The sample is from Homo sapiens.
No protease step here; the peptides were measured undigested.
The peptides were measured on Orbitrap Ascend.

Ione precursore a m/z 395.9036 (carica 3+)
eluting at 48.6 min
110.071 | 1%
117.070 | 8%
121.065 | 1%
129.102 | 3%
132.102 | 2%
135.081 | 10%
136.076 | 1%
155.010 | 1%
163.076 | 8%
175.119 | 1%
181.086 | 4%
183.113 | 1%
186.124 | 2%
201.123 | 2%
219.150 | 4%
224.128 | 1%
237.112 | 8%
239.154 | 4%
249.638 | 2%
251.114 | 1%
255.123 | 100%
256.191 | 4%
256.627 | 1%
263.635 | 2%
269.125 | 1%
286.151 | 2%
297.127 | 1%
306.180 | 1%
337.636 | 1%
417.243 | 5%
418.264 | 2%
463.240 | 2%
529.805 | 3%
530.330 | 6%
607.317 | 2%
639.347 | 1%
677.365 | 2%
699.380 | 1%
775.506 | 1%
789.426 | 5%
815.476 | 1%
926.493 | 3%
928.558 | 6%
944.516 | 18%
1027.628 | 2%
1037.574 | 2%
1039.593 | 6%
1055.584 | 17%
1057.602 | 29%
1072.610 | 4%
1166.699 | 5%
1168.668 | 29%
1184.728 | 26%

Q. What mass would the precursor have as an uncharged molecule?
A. Evaluating 3 × (m/z − 1.00728) gives 1184.689 Da.

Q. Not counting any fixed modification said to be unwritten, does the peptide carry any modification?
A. None to report.

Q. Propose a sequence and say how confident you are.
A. KERELIERL, 99%

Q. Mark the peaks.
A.
- 121.065: b(2)-NH3++
- 132.102: y(1)
- 263.635: b(4)-NH3++
- 417.243: y(3)
- 530.330: y(4)
- 639.347: b(5)-NH3
- 928.558: y(7)
- 1037.574: b(8)-NH3
- 1039.593: y(8)-H2O
- 1057.602: y(8)

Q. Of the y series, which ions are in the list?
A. y1, y3, y4, y7 and y8.

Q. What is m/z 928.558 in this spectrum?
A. You are looking at y(7) at m/z 928.558, which corresponds to the last 7 residues (RELIERL), charge 1+.

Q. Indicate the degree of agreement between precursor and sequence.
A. +1.1 ppm, based on a calculated m/z of 395.9032.